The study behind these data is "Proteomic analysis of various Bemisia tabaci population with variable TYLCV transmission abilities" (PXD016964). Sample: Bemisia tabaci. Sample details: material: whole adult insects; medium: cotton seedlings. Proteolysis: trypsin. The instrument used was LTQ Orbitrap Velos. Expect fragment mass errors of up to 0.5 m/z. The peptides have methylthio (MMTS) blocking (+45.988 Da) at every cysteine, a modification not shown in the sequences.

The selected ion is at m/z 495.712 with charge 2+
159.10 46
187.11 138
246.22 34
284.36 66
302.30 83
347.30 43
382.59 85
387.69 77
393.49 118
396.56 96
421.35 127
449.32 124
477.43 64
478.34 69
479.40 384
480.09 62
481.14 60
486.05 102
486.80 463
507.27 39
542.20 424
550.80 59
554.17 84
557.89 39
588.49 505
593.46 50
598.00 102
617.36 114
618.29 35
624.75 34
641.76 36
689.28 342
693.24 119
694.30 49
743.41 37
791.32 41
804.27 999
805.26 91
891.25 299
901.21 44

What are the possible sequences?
{"VSDFCFAR": "firm"}

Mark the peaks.
a2 = 159.10, b2 = 187.11, y2 = 246.22, b3 = 302.30, y3 or y6-H2O++ = 393.49, b4 = 449.32, precursor-H2O++ = 486.80, y4 = 542.20, b5 = 598.00, y5 = 689.28, y6 = 804.27, y6 iso1 = 805.26, y7 = 891.25

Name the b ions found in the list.
b2, b3, b4 and b5.